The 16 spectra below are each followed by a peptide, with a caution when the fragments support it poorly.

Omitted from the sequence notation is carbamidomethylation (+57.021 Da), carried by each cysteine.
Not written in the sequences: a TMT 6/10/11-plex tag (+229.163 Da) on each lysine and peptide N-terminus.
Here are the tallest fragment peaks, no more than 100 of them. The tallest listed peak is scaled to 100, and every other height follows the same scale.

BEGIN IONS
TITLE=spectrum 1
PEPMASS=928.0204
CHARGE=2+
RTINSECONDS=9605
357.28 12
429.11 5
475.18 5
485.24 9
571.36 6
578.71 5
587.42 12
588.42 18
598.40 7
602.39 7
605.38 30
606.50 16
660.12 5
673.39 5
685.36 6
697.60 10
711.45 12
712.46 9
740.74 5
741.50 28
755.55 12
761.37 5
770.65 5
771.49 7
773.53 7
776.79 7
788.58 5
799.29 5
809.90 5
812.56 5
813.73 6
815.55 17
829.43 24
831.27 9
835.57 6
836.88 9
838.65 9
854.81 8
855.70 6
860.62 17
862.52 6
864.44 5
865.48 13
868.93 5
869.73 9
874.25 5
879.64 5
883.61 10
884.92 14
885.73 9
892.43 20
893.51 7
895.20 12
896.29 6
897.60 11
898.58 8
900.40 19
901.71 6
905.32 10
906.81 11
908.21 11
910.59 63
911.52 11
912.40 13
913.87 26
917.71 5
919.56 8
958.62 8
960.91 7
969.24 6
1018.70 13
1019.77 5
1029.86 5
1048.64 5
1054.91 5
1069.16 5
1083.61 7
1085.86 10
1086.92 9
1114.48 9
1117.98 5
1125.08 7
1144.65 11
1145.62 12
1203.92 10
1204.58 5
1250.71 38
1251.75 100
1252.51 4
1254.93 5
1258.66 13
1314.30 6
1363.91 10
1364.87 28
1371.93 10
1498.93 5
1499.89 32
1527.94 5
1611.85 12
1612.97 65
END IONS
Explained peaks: no ion series assigned
Peptide matches: unidentified

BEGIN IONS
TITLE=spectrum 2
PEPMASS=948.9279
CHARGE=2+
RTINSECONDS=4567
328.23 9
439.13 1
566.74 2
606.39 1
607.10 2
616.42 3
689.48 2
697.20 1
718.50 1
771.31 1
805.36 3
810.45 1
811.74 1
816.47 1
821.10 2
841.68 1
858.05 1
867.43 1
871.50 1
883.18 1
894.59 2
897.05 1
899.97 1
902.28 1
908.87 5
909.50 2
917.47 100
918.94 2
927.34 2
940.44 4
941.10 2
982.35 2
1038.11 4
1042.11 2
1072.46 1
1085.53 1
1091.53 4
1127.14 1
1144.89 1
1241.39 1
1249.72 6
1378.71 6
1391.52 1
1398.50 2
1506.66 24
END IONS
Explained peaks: no ion series assigned
Peptide matches: no peptide assigned

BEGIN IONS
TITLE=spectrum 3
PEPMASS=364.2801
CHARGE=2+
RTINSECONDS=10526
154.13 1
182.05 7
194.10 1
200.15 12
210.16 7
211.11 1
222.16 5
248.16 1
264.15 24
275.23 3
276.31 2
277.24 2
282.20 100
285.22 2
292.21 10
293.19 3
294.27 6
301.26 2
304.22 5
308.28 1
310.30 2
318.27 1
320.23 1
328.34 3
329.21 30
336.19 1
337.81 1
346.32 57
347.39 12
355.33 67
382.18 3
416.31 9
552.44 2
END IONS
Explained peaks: no ion series assigned
Peptide matches: no confident match

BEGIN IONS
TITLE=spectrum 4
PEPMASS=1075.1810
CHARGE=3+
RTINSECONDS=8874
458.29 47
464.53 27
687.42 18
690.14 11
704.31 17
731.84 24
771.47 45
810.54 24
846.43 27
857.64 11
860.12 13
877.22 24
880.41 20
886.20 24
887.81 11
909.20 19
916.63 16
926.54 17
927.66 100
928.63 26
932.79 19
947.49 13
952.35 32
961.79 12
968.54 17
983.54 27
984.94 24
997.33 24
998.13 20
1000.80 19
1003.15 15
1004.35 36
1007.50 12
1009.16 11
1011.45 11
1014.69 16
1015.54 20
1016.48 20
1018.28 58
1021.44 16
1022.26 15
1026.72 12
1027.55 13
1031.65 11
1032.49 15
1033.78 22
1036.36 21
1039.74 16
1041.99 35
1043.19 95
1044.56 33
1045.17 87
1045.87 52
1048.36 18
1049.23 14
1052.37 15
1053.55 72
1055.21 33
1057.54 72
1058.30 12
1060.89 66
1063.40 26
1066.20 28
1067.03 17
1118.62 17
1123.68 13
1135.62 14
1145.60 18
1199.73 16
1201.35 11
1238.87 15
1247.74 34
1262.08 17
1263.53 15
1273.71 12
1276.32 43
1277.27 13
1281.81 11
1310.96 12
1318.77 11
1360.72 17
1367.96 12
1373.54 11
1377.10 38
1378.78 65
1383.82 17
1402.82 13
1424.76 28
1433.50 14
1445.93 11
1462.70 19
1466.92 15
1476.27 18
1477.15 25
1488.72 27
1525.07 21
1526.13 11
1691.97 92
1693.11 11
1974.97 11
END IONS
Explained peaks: no ion series assigned
Peptide matches: not identified

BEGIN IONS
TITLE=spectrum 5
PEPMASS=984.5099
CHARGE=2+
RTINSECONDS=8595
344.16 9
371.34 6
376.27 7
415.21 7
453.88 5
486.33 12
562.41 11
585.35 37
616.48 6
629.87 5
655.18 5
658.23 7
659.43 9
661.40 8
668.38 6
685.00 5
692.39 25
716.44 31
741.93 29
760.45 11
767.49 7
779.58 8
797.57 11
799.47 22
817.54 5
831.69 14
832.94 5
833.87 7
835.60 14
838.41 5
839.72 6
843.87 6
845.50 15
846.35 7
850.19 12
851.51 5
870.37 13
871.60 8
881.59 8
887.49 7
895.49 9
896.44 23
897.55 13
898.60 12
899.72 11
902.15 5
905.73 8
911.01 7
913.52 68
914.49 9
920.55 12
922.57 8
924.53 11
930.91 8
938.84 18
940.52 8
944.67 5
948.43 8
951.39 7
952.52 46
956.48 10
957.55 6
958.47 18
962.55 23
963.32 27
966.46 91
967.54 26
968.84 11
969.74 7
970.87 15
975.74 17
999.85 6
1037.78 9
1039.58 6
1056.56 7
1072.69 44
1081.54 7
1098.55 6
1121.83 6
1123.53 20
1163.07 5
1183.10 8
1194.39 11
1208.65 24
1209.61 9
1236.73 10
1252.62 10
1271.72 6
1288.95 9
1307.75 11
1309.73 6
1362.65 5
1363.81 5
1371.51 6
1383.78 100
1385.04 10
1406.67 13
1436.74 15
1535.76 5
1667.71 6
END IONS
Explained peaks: no ion series assigned
Peptide matches: unassigned

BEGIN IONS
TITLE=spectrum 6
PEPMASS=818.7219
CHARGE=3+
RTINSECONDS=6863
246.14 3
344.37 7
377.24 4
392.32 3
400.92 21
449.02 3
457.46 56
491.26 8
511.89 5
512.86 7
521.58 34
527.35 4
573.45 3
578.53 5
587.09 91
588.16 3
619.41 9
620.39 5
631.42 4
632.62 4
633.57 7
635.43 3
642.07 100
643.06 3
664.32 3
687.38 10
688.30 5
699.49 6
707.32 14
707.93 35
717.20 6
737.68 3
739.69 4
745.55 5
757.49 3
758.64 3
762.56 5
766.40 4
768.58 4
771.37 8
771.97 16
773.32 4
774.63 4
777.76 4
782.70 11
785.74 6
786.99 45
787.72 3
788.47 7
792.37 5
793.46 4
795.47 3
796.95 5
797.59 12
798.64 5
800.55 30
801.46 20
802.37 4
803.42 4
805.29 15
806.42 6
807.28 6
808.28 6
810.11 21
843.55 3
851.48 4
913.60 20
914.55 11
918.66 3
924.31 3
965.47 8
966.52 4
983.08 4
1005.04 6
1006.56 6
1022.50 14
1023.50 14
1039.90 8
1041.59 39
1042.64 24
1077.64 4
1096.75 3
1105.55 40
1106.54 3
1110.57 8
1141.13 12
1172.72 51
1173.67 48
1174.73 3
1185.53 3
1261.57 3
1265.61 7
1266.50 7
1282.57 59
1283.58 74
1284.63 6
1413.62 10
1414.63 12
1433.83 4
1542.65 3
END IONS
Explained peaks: b1 = 344.37, y3 = 377.24, b5^2 = 400.92, b6^2 = 457.46, y4 = 491.26, y9^2 = 511.89, b7^2 = 521.58, b3 = 573.45, b8^2 = 587.09, y5 = 619.41, b9^2 = 635.43, y11^2 = 642.07, b4 = 687.38, b4 iso1 = 688.30, y12^2 = 707.32, b11^2 = 745.55, y13^2 = 771.37, b5 = 800.55, b5 iso1 = 801.46, y7 = 805.29, y7 iso1 = 806.42, b6 = 913.60, b6 iso1 = 914.55, b14^2 = 918.66, y8 = 965.47, y8 iso1 = 966.52, y9 = 1022.50, b16^2 = 1039.90, b7 = 1041.59, b7 iso1 = 1042.64, b8 = 1172.72, y10 = 1185.53, y11-NH3 = 1265.61, y11 = 1282.57, y12 = 1413.62
Peptide matches:
- NTQNLLQMPYGCGEQNMAR (almost certain, 99%)
Intensity explained: 56% | Order not fixed by the main ion series: T2-Q3, G13-E14, M17-R19

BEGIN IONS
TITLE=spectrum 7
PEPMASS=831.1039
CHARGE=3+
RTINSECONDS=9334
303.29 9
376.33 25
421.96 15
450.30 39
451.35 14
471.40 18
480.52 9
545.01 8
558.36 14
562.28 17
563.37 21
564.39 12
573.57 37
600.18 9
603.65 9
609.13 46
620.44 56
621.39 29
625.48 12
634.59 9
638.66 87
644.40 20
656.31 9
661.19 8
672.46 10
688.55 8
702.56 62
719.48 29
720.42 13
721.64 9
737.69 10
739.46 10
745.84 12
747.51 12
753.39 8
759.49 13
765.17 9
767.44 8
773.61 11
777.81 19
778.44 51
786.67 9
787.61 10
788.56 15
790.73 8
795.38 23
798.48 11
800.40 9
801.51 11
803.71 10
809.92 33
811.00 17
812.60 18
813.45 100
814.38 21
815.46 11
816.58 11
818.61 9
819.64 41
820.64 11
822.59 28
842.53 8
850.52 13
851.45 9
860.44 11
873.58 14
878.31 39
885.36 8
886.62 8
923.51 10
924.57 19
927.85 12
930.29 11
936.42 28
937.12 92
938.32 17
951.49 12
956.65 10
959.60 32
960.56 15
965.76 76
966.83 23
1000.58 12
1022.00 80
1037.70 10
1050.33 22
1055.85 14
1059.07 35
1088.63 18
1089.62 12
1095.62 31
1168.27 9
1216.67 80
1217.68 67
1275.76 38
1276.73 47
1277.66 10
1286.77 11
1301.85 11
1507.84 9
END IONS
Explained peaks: y2 = 303.29, y3 = 450.30, y3 iso1 = 451.35, y4 = 563.37, b10^2 = 609.13, y5 = 620.44, y5 iso1 = 621.39, y11^2 = 638.66, y13^2 = 702.56, y6 = 719.48, y6 iso1 = 720.42, b5 = 759.49, b14-H2O^2 = 812.60, y15^2 = 816.58, b6-H2O = 842.53, y7 = 850.52, b6 = 860.44, b7 = 959.60, b7 iso1 = 960.56, b18^2 = 1022.00, b8 = 1088.63, b8 iso1 = 1089.62, b10 = 1216.67, b10 iso1 = 1217.68, y11 = 1275.76
Peptide matches:
- MQAQATVEGAPQLSMVGLFQR (almost certain, 99%)
Intensity explained: 37% | Order not fixed by the main ion series: M1-A5, G9-A10, P11-S14, Q20-R21

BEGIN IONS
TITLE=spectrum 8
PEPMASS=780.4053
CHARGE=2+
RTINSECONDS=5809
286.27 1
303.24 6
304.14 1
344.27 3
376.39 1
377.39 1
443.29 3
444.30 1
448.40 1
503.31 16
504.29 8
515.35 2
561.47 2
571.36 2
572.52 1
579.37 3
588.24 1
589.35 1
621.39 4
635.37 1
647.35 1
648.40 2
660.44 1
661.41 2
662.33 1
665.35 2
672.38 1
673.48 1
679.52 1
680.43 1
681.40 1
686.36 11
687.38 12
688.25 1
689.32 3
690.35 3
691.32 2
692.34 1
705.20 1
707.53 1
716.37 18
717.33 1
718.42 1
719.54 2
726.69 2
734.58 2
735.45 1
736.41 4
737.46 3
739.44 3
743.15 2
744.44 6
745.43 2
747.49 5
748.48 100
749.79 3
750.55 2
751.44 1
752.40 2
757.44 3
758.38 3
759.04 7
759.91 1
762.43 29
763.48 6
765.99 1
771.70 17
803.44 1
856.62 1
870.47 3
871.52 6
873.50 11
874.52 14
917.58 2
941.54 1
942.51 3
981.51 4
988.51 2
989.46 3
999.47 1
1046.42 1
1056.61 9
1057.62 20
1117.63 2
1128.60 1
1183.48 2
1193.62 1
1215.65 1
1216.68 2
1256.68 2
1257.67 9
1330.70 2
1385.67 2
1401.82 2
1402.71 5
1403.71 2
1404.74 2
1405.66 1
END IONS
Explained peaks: no ion series assigned
Peptide matches: unidentified

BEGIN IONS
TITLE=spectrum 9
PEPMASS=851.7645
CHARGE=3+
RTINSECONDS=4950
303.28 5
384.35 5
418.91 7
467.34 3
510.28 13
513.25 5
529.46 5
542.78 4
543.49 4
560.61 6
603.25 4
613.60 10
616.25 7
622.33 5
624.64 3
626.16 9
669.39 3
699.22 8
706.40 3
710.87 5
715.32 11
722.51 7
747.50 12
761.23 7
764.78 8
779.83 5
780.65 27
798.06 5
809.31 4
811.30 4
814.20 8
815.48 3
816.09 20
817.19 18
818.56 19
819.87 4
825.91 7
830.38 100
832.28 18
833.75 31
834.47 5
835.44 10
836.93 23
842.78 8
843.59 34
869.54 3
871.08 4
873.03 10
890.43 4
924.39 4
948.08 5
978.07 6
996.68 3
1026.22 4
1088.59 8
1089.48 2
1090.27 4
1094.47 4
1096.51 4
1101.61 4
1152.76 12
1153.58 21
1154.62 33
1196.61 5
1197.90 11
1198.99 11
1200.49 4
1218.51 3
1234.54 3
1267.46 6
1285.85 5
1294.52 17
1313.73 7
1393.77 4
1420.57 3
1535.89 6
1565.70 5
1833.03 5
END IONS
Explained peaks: no ion series assigned
Peptide matches: no peptide assigned

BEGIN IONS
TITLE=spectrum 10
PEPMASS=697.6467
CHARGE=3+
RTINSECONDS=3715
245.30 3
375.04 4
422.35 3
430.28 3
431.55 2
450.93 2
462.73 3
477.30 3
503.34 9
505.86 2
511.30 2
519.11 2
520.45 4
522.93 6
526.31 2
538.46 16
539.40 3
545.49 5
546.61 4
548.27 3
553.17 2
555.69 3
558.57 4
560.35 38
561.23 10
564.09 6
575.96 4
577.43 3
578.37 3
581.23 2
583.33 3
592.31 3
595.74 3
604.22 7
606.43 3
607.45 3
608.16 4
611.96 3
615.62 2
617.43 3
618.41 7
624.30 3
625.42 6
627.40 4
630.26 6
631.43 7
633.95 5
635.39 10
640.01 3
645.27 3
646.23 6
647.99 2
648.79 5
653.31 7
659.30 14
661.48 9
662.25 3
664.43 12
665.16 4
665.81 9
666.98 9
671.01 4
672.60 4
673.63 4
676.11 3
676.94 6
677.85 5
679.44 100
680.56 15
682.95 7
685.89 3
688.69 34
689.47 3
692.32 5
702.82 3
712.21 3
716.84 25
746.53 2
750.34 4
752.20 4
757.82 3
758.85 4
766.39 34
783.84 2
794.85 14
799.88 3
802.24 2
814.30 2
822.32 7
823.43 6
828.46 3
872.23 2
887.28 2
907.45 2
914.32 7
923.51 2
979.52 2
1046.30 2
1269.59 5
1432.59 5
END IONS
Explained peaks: no ion series assigned
Peptide matches: unidentified

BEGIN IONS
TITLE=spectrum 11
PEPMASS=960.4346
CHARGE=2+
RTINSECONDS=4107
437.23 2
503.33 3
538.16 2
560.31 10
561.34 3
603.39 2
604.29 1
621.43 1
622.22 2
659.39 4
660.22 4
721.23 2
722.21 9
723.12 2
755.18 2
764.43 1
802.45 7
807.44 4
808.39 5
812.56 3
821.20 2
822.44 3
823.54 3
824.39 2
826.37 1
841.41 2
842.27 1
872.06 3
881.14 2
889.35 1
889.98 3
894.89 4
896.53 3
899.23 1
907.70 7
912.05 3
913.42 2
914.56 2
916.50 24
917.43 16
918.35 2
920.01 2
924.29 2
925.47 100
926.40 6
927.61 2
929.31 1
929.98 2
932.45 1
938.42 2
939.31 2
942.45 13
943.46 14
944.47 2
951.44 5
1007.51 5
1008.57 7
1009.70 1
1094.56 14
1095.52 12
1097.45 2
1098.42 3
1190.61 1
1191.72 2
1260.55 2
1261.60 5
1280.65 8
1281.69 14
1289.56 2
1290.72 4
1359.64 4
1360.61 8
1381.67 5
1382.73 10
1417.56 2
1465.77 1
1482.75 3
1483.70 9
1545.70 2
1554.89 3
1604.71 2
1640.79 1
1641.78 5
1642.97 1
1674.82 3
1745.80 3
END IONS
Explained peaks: no ion series assigned
Peptide matches: none found

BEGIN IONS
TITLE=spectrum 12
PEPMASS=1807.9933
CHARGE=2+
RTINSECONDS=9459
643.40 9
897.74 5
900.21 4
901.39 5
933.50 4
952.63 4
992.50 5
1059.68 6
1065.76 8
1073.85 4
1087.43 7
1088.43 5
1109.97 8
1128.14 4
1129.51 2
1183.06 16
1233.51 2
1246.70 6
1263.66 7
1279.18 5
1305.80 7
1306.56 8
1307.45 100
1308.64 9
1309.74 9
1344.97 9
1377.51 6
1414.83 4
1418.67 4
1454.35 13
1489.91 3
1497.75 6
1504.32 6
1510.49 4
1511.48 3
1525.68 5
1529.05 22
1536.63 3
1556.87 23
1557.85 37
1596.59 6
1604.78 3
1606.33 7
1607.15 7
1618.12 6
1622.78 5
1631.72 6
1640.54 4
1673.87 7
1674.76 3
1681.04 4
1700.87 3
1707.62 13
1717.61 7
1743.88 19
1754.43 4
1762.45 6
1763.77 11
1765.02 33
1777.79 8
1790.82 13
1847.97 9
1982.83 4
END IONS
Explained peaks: no ion series assigned
Peptide matches: no confident match

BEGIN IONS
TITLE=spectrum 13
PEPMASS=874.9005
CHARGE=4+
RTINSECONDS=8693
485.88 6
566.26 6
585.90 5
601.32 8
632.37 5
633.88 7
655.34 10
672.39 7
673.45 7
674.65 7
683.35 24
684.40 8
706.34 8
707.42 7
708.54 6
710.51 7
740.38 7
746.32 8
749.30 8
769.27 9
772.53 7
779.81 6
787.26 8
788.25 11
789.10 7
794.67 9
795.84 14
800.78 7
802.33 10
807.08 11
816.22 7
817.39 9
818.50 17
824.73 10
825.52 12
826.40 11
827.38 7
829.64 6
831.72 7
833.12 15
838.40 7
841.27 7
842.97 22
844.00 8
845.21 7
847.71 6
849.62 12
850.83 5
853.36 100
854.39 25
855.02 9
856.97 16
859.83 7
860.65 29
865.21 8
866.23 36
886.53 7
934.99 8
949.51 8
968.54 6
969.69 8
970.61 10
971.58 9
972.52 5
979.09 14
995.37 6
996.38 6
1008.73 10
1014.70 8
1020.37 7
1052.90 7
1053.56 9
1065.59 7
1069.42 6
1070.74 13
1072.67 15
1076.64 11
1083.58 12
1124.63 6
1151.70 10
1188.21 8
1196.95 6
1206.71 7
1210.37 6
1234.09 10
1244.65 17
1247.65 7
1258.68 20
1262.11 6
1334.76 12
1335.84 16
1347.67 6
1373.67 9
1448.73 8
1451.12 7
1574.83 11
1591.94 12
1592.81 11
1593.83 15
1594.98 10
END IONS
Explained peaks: no ion series assigned
Peptide matches: no peptide assigned

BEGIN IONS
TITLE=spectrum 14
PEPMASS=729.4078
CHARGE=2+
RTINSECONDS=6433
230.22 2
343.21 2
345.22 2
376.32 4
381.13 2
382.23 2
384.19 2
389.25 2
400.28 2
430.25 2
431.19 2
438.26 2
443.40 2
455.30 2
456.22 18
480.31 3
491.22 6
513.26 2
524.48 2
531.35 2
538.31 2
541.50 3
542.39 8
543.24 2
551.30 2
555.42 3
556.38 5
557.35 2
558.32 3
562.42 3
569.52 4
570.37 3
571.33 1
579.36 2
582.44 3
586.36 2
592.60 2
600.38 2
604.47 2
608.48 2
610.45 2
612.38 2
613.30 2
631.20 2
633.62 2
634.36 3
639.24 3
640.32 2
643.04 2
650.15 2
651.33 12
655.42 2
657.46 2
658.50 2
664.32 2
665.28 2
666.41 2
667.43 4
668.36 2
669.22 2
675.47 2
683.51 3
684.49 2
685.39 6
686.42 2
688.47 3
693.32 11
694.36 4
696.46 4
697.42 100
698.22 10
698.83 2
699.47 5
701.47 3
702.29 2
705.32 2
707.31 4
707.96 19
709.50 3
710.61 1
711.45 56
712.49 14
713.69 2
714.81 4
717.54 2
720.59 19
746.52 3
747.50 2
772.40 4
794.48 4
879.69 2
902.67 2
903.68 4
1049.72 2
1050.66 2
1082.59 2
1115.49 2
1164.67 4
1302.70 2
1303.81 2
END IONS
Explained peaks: no ion series assigned
Peptide matches: not identified

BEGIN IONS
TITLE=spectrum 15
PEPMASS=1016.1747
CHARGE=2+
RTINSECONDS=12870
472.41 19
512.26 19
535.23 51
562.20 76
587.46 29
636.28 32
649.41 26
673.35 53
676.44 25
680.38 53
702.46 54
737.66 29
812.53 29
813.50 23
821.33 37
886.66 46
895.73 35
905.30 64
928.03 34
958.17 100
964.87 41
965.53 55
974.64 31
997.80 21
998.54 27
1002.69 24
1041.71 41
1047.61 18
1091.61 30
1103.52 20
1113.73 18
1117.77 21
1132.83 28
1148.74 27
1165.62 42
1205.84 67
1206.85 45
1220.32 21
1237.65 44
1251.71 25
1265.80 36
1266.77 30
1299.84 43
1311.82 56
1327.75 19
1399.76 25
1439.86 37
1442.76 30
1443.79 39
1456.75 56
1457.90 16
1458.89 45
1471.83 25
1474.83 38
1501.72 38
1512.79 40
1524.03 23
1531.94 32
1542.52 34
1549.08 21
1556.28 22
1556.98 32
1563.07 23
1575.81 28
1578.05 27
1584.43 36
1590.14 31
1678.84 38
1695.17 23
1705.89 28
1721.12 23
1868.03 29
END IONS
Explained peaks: no ion series assigned
Peptide matches: no confident match

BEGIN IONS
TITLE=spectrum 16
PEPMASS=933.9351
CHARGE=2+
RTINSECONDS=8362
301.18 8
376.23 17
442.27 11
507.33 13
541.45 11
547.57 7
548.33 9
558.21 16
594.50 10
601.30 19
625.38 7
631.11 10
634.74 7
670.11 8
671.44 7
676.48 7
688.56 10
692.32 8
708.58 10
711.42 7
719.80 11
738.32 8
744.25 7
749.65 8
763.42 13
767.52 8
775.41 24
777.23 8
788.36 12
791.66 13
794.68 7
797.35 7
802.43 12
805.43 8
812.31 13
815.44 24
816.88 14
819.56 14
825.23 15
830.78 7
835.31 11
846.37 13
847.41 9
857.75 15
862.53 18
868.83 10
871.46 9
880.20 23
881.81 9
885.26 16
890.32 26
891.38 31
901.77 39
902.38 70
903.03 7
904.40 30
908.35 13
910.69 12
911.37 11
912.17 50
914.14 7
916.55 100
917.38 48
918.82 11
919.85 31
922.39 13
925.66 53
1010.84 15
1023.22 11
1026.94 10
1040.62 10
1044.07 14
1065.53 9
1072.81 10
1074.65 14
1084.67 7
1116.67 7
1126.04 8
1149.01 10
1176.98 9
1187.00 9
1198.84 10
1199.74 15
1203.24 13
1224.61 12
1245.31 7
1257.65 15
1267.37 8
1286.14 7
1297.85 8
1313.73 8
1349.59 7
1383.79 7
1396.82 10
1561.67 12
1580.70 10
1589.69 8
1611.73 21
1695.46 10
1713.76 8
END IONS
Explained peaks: no ion series assigned
Peptide matches: no reliable match

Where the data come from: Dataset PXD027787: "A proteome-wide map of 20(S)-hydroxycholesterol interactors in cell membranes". The specimen is from Mus musculus. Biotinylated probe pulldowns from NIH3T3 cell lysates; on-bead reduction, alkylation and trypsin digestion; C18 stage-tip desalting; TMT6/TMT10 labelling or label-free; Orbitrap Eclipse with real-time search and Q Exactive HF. The digesting enzyme was trypsin. Fragmentation used: CID. Fragment m/z values are accurate only to about 0.5.